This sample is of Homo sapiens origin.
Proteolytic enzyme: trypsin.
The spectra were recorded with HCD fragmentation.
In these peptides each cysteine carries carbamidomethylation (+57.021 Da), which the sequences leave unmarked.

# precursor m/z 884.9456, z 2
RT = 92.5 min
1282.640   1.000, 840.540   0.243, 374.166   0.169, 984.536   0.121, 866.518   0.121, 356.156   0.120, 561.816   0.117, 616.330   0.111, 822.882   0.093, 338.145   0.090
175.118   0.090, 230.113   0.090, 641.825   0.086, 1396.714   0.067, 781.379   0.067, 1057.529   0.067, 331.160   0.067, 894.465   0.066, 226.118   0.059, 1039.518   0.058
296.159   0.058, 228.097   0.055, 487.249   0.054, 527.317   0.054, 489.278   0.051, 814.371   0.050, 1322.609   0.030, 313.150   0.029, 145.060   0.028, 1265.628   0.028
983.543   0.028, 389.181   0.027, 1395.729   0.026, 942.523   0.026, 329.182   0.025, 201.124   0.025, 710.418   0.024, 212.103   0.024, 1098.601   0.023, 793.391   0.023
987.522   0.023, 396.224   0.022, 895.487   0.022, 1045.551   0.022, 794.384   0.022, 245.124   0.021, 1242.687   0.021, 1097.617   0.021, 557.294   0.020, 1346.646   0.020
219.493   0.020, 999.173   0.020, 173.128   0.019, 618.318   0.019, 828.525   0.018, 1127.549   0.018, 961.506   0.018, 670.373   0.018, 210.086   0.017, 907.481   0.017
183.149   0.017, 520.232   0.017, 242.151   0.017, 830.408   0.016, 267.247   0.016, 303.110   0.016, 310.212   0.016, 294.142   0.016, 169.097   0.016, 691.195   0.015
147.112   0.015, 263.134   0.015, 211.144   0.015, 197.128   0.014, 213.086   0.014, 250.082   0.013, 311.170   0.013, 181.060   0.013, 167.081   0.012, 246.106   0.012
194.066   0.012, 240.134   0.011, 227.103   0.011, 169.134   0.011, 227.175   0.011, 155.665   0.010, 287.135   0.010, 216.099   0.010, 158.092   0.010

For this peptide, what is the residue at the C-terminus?
Arginine, symbol R.

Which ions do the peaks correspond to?
175.118 y1+ +R
489.278 y5+
618.318 y6+ +E
781.379 y7+ +Y
894.465 y8+ +L
1057.529 y9+ +Y
1282.640 y11+ +PQ
641.825 y11++
1395.729 y12+ +I
145.060 b1+ +(+43.01)-T
246.106 b2+ +T
374.166 b3+ +Q
487.249 b4+ +I
158.092 y1-NH3+
245.124 y2-NH3+
1039.518 y9-H2O+
228.097 b2-H2O+
356.156 b3-H2O+
173.128 internal IS-CO
183.149 internal IP-CO
201.124 internal IS
211.144 internal IP
212.103 internal TQ-H2O
226.118 internal PQ
230.113 internal TQ
242.151 internal QI
389.181 internal PQY

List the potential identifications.
(+43.01)-TTQIPQYLYEGGISR (confidence 99%)

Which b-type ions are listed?
b1, b2, b3 and b4.

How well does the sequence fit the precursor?
Theory gives m/z 884.9469; the error is then -1.4 ppm.